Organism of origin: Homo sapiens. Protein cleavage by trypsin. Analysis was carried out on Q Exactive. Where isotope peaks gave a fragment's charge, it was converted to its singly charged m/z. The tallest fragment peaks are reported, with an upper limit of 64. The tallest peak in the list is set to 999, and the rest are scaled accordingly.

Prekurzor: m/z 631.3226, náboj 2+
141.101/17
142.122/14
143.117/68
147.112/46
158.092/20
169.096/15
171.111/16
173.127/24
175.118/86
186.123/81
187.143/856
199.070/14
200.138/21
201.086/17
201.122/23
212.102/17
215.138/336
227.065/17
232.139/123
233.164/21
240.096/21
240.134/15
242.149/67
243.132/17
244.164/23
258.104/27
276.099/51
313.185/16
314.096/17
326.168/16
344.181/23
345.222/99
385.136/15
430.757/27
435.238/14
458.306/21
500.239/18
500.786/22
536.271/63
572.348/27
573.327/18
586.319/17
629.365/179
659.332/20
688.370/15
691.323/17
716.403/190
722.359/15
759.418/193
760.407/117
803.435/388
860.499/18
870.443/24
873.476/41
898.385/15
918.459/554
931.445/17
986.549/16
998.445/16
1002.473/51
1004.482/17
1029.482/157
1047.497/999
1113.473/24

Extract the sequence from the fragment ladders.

The precursor is at m/z 631.3226, its charge is 2+, and its neutral mass is 1260.631 Da.

y ions: C-terminus first, starting mass water plus a proton (19.018):
y1 175.118: +156.100 = R
y2 232.139: +57.021 = G
y3 345.222: +113.083 = L/I
y4 458.306: +113.084 = L/I
y5 572.348: +114.042 = N
y6 629.365: +57.017 = G
y7 716.403: +87.038 = S
y8 803.435: +87.032 = S
y9 918.459: +115.024 = D
y10 1047.497: +129.038 = E
Remaining mass between the last y ion and MH+: 214.14 = possibly L/I + T

From a start of one proton (1.007), the b ions read from the N-terminal end:
b2 215.138: +214.131 = possibly L/I + T
b3 344.181: +129.043 = E

Reading, N- to C-terminus: (214.131 Da)EDSSGNLLGR (unresolved stretches are given as masses). L is written for L/I.

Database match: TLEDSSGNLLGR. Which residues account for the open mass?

TL accounts for the 214.131 gap (calc. 214.132).
Its calculated mass is 1260.631 Da, and the precursor gives 1260.631.

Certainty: confident, 99%
Marked peaks:
y10 1047.497
a2 187.143
y9 918.459
y8 803.435
b2 215.138
y7 716.403
y6 629.365
y10-H2O 1029.482
y2 232.139
y3 345.222
y1 175.118
int LG-CO 143.117
y5 572.348
b3 344.181
y4 458.306
y1-NH3 158.092
int LE 243.132
int LG 171.111
b3-H2O 326.168